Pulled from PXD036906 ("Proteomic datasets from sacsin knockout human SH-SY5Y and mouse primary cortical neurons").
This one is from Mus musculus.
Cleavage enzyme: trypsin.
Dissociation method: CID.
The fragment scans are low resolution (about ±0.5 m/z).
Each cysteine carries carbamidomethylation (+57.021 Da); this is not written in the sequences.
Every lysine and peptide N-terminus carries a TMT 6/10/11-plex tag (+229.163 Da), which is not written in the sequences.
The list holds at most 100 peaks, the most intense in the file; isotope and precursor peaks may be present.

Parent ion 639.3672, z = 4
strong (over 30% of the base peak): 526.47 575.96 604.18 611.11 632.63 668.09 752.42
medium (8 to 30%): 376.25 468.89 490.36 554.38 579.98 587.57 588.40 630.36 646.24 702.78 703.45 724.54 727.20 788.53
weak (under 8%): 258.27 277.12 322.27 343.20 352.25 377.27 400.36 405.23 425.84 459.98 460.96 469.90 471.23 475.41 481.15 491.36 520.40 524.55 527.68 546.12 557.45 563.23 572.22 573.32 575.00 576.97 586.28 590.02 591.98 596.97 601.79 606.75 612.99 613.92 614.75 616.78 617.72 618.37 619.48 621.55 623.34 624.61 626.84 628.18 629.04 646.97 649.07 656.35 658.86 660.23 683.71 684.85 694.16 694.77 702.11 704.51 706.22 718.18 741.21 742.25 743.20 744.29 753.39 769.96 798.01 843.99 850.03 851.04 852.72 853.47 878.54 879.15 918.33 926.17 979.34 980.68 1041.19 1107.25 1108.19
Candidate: IQTMFEQLALVDHPNIVK
P(correct): 0.99
Formula: C111[13C]8H194N26[15N]2O31S | Calculated mass: 2553.4395 Da | Explained intensity: 64% | Bond coverage: 13 of 17 | From protein: Nuclear receptor-binding protein 2 (Nrbp2, Q91V36) | Location: 85-102 | Taxon: Mus musculus | Order not fixed by the main ion series: I1-Q2, T3-M4, F5-E6, P14-N15
Ions assigned: 376.25 = y1, 377.27 = y1 isotope, 468.89 = y6++, 471.23 = b2, 475.41 = y2, 490.36 = b6++, 526.47 = y7++ or y12+++, 554.38 = b3-H2O or b7++, 575.96 = y8++, 588.40 = y3, 611.11 = b8++, 632.63 = y9++, 646.24 = b9++, 668.09 = y10++, 702.78 = b10++ or y4, 703.45 = b4, 704.51 = b4 isotope, 724.54 = y11++, 752.42 = b11++, 788.53 = y12++, 878.54 = b13++